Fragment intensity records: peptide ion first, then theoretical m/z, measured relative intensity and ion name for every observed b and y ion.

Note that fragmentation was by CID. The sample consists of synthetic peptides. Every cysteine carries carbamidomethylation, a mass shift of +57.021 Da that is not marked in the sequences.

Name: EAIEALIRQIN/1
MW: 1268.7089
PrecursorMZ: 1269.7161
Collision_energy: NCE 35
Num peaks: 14
443.214 1 b4
514.251 4 b5
530.305 2 y4
627.335 13 b6
643.389 2 y5
740.419 8 b7
756.473 2 y6
827.510 52 y7
896.520 39 b8
956.552 2 y8
1024.579 35 b9
1069.636 4 y9
1137.663 100 b10
1140.674 34 y10

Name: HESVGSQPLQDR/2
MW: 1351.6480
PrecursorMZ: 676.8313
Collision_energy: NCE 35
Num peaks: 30
267.109 33 b2
290.146 3 y2
299.135 1 b6^2
354.141 5 b3
363.164 1 b7^2
418.204 4 y3
422.220 1 y7^2
450.730 1 y8^2
453.209 8 b4
468.233 1 b9^2
500.265 1 y9^2
510.231 5 b5
531.289 2 y4
532.262 1 b10^2
543.781 1 y10^2
589.775 1 b11^2
597.263 4 b6
608.302 4 y11^2
628.341 51 y5
725.321 21 b7
756.400 7 y6
822.374 1 b8
843.432 12 y7
900.453 54 y8
935.458 4 b9
999.522 25 y9
1063.517 3 b10
1086.554 100 y10
1178.544 10 b11
1215.596 18 y11

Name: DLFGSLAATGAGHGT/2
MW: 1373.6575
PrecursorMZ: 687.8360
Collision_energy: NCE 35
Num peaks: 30
229.118 6 b2
314.146 6 y3
336.159 6 y8^2
371.167 18 y4
376.187 10 b3
428.220 1 y10^2
433.208 7 b4
442.204 22 y5
499.226 69 y6
500.246 15 y12^2
520.240 16 b5
573.781 55 y13^2
600.274 100 y7
628.307 88 b14^2
630.323 7 y14^2
633.324 33 b6
671.311 63 y8
704.361 42 b7
742.348 91 y9
775.398 38 b8
855.432 31 y10
876.446 46 b9
933.468 11 b10
942.464 15 y11
999.485 45 y12
1004.505 19 b11
1061.526 6 b12
1146.554 11 y13
1198.585 6 b13
1255.607 1 b14

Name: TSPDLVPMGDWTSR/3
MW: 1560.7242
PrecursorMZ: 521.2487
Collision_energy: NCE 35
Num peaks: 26
175.119 1 y1
189.087 2 b2
262.151 1 y2
275.143 1 y4^2
286.140 1 b3
332.656 1 y5^2
361.167 1 y6^2
363.199 5 y3
401.167 2 b4
426.687 2 y7^2
475.213 100 y8^2
514.251 7 b5
524.748 1 y9^2
581.290 1 y10^2
613.319 35 b6
638.803 1 y11^2
664.305 2 y5
687.330 29 y12^2
710.372 3 b7
721.326 5 y6
730.846 1 y13^2
841.412 1 b8
852.367 3 y7
898.434 1 b9
949.420 3 y8
1013.461 1 b10

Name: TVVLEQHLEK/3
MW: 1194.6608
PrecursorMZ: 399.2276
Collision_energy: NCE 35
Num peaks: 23
138.581 1 y2^2
147.113 2 y1
195.123 1 y3^2
201.123 100 b2
263.653 1 y4^2
276.155 2 y2
300.192 10 b3
327.682 7 y5^2
389.239 4 y3
392.203 2 y6^2
404.222 1 b7^2
413.276 1 b4
448.745 83 y7^2
525.285 2 b9^2
526.298 3 y4
542.318 3 b5
547.814 26 y9^2
654.357 4 y5
670.377 1 b6
783.400 13 y6
807.436 1 b7
896.484 1 y7
920.520 1 b8

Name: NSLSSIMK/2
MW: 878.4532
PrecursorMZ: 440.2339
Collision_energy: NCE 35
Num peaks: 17
147.113 7 y1
202.082 32 b2
239.638 1 y4^2
278.153 6 y2
283.154 2 y5^2
315.166 32 b3
339.696 8 y6^2
383.212 8 y7^2
391.237 3 y3
402.198 9 b4
478.269 11 y4
489.230 1 b5
565.301 94 y5
602.314 8 b6
678.385 100 y6
733.355 5 b7
765.417 12 y7

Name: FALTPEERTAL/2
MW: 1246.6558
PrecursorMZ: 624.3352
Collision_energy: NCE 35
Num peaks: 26
203.139 1 y2
219.113 8 b2
295.169 1 y5^2
304.187 1 y3
332.197 8 b3
408.217 12 y7^2
433.245 30 b4
458.740 5 y8^2
460.288 2 y4
472.745 1 b8^2
515.282 13 y9^2
523.269 3 b9^2
530.297 1 b5
550.801 1 y10^2
558.788 27 b10^2
589.330 3 y5
659.340 1 b6
718.373 1 y6
788.383 2 b7
815.426 100 y7
916.473 26 y8
944.484 2 b8
1029.557 7 y9
1045.531 2 b9
1100.595 1 y10
1116.568 1 b10

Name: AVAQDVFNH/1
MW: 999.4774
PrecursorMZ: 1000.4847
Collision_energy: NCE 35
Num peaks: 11
370.208 2 b4
417.188 60 y3
485.235 18 b5
516.257 50 y4
584.304 36 b6
631.283 31 y5
731.372 32 b7
759.342 15 y6
830.379 100 y7
845.415 62 b8
929.448 5 y8

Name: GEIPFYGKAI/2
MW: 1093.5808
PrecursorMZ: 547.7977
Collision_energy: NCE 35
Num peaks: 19
187.071 7 b2
203.139 3 y2
276.163 1 y5^2
300.155 24 b3
331.234 1 y3
388.255 7 y4
397.208 2 b4
398.224 27 y7^2
454.766 18 y8^2
482.250 19 b9^2
519.287 5 y9^2
551.319 1 y5
698.387 2 y6
707.340 5 b6
764.361 2 b7
795.440 100 y7
892.456 4 b8
908.524 3 y8
963.493 12 b9

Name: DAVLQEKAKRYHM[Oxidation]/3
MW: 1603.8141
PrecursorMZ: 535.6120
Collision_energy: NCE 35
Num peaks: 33
152.060 1 y2^2
166.053 3 y1
187.071 12 b2
286.140 12 b3
303.112 1 y2
311.642 1 y4^2
375.689 1 y5^2
392.714 1 b7^2
399.224 2 b4
411.208 4 y6^2
428.232 1 b8^2
475.255 10 y7^2
492.280 3 b9^2
527.282 4 b5
539.777 4 y8^2
570.330 2 b10^2
603.806 23 y9^2
622.277 31 y4
651.862 17 b11^2
656.325 7 b6
660.348 100 y10^2
709.882 51 y11^2
720.391 47 b12^2
745.401 2 y12^2
750.372 3 y5
784.420 1 b7
821.409 2 y6
855.457 1 b8
949.504 1 y7
983.552 1 b9
1078.546 1 y8
1139.653 1 b10
1302.716 1 b11

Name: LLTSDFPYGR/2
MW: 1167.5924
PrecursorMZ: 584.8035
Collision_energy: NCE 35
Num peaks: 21
175.119 1 y1
227.175 23 b2
232.140 2 y2
320.166 1 y5^2
328.223 10 b3
377.680 1 y6^2
395.204 2 y3
415.255 1 b4
471.719 24 y8^2
492.257 43 y4
528.261 5 y9^2
530.282 23 b5
639.325 36 y5
677.350 15 b6
754.352 16 y6
774.403 2 b7
841.384 24 y7
937.467 1 b8
942.432 100 y8
994.488 1 b9
1055.516 2 y9

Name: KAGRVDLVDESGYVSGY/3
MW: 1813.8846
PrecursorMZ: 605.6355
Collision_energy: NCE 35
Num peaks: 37
182.081 8 y1
200.139 1 b2
207.135 1 b4^2
239.103 9 y2
256.669 1 b5^2
257.161 1 b3
314.182 1 b6^2
326.135 17 y3
370.724 1 b7^2
420.259 3 b8^2
425.203 7 y4
477.772 2 b9^2
512.330 1 b5
542.293 2 b10^2
585.809 2 b11^2
588.266 4 y5
614.320 2 b12^2
627.357 1 b6
645.288 1 y6
695.852 20 b13^2
732.320 1 y7
740.441 1 b7
745.386 73 b14^2
779.873 6 y14^2
788.902 77 b15^2
808.384 7 y15^2
817.413 100 b16^2
839.510 1 b8
843.902 1 y16^2
861.362 1 y8
954.537 1 b9
976.389 1 y9
1075.458 1 y10
1083.579 1 b10
1170.611 1 b11
1188.542 1 y11
1390.696 1 b13